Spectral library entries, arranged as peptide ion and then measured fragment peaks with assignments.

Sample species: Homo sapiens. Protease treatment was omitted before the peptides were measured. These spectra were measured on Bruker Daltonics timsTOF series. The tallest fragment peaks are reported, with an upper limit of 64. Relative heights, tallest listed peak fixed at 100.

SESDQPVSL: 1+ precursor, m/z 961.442
284.1530:5 int. PVS, 304.1090:6 b3, 325.1770:3, 331.1190:16 int. SDQ, 395.1900:5, 397.2430:5 y4-H2O,
401.1250:7 b4-H2O, 412.1990:3, 415.2500:100 y4, 418.1520:3, 436.1610:10, 440.2030:6 int. DQPV,
480.1650:4, 488.1550:3, 493.1710:3, 502.1700:3, 509.2340:3, 512.1610:7,
516.1800:3, 525.2920:6 y5-H2O, 527.2390:14, 529.1850:22 b5-H2O, 534.2030:3, 543.3070:11 y5,
544.2120:3, 547.1940:41 b5, 579.2260:5, 581.2420:3, 589.2040:3, 593.2450:4,
598.2470:3, 599.2180:4, 614.2530:3, 616.2510:6 a6, 626.2390:9 b6-H2O, 628.2220:8,
632.2800:8, 641.3110:4 y6-NH3, 644.2520:13 b6, 664.3040:3, 690.2790:5, 698.2970:4,
701.3070:3, 708.2800:10, 709.2480:4, 711.3220:5, 715.3240:14 a7, 719.3180:4,
725.3080:23 b7-H2O, 743.3170:61 b7, 776.3400:3, 785.3240:3, 794.3280:3, 802.3540:3 a8,
803.3610:6, 812.3430:5 b8-H2O, 813.3300:10 b8-NH3, 830.3460:23 b8, 832.3560:4, 866.3720:3,
881.3490:3, 926.4090:6, 943.4320:21 precursor-H2O, 944.4190:4 precursor-NH3
Match confidence: 99%

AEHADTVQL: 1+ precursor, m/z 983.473
289.1240:4, 306.1170:4, 310.1450:4 a3, 324.1280:8 int. HAD, 338.1410:13 b3, 343.1350:5,
369.1660:5, 409.1740:14 b4, 422.1600:4, 433.1840:5, 442.1810:5, 478.2130:5,
488.2060:7, 496.2490:7, 518.1840:5, 524.2100:46 b5, 536.2030:5, 547.2060:5,
551.2530:5, 561.2200:7, 565.2850:5, 566.1970:5, 581.2340:6, 583.2180:4,
584.2220:7, 589.2100:4, 597.2480:12 a6, 598.2700:5, 607.2460:20 b6-H2O, 625.2490:72 b6,
628.2910:5, 646.3320:6 y6, 652.2950:8, 660.2930:6, 666.2820:4, 680.2760:5,
688.2910:7, 696.3280:17 a7, 698.3880:5, 706.3080:35 b7-H2O, 713.2860:6, 722.2730:4,
724.3250:100 b7, 727.3230:4, 741.3450:7, 744.2850:8, 766.3610:4 y7-NH3, 783.3920:43 y7,
800.3880:4, 805.2980:4, 823.3160:26, 826.3600:5, 835.3700:5, 852.3790:99 b8,
870.3680:4, 880.3860:4, 897.4490:4, 905.4120:4, 921.4320:4, 923.4410:6,
940.4620:6, 947.4490:7, 965.4650:20 precursor-H2O, 966.4560:37 precursor-NH3
Match confidence: 99%

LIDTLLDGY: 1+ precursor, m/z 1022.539
227.1700:9 b2, 267.2380:6, 312.1490:26 int. IDT-H2O, 330.1610:15 int. IDT, 342.1960:45 b3, 354.1270:6 y3,
355.1840:6, 397.2800:5, 398.2250:5, 399.2180:8 int. LLDG, 415.2490:15 a4, 425.2370:77 b4-H2O,
437.1610:9, 440.2440:4, 441.2980:7, 443.2460:100 b4, 445.1920:12, 449.1980:8 y4-H2O,
453.2370:5, 454.3170:7, 467.2060:7 y4, 475.2450:4, 480.2690:4, 484.3150:6,
493.2850:4, 510.3270:13, 511.2930:19, 528.3350:37 a5, 538.3220:46 b5-H2O, 540.2660:12,
550.3510:6, 551.2590:5, 556.3290:100 b5, 558.2700:7, 562.2800:7 y5-H2O, 571.2850:7,
580.2900:11 y5, 585.3500:4, 595.3210:6, 597.2930:19, 606.3830:4, 608.3970:6,
614.2970:5, 615.2920:9, 623.4020:10, 625.3650:8, 641.4180:12 a6, 651.4070:15 b6-H2O,
653.3500:11, 669.4080:24 b6, 671.3670:6, 683.3700:6, 728.3820:11, 750.2440:5,
750.3530:7, 766.4200:9 b7-H2O, 777.3700:10, 784.4440:19 b7, 796.3700:7 y7, 841.4700:13 b8,
859.4650:6, 892.4470:5, 1003.5360:5, 1005.5310:5 precursor-NH3
Match confidence: 99%

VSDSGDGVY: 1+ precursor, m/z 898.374
260.0790:8, 283.1380:11, 299.0990:7, 302.1290:8 b3, 314.1120:7, 327.1000:11,
364.1340:8, 375.1160:22 int. DSGD, 388.1830:14, 398.1700:8, 411.1490:16, 416.1670:17,
432.1320:12, 444.1440:8, 446.1870:9 b5, 449.1920:9, 451.1710:23, 453.1850:12 y4,
462.1380:22, 469.2390:8, 485.2170:9, 495.1790:9, 501.1510:14, 503.2010:19,
508.2030:8, 513.1690:8, 515.2430:18, 519.1600:29, 531.1990:30, 543.1970:18 b6-H2O,
555.2050:8, 561.2070:40 b6, 572.2190:12, 573.2150:30, 582.2110:18, 588.2240:15,
590.2350:45 a7, 597.2350:14 y6, 600.2240:35 b7-H2O, 615.2570:14, 618.2310:96 b7, 652.1290:7,
659.1980:7, 668.2900:7, 671.2890:16, 674.2450:7, 681.2730:16, 689.3010:81 a8,
694.2260:7, 699.2900:66 b8-H2O, 717.3010:100 b8, 728.1210:8, 735.3080:7, 744.1630:9,
762.2850:12, 799.3250:22 y8, 809.2970:12, 862.3040:11, 863.3660:9, 870.3410:8,
879.4130:9, 880.3340:30 precursor-H2O, 881.2800:14, 881.3970:9
Match confidence: 99%

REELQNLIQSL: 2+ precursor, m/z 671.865
242.1430:2, 286.1450:2 b2, 312.1510:5, 329.1780:18 y3-H2O, 347.1900:3 y3, 415.1920:3 b3,
420.6690:2, 422.6250:1, 428.2370:4, 442.2340:11 b7^2+, 447.7060:1, 460.2670:3 y4,
469.2620:3, 476.7710:1, 489.2590:2, 498.7710:2 b8^2+, 500.2750:1 a4, 513.6430:1,
521.1090:2, 528.2730:6 b4, 543.2360:2, 545.3020:2, 571.3230:4, 575.2710:2,
596.2650:1, 611.2870:1, 616.2460:1, 653.3470:1, 655.3120:2, 656.3320:20 b5,
678.2180:2, 711.4640:1, 742.3840:4 a6, 753.3450:5 b6-NH3, 770.3740:82 b6, 786.3650:1,
816.4160:2, 838.4270:3, 855.4660:7 a7, 857.3840:2, 866.4370:5 b7-NH3, 880.5130:2,
883.4600:84 b7, 885.1770:2, 894.3360:1, 903.2350:2, 910.5190:2 y8-H2O, 965.4590:2,
968.5480:14 a8, 979.5170:2 b8-NH3, 981.5320:2, 996.5440:100 b8, 1080.5790:2, 1096.6150:3 a9,
1107.5760:7 b9-NH3, 1112.6169:3, 1124.6040:36 b9, 1193.6281:4 b10-H2O, 1195.6350:7, 1211.6290:15 b10,
1324.7040:7, 1342.7280:8 precursor, 1343.4399:2, 1714.8950:2
Match confidence: 99%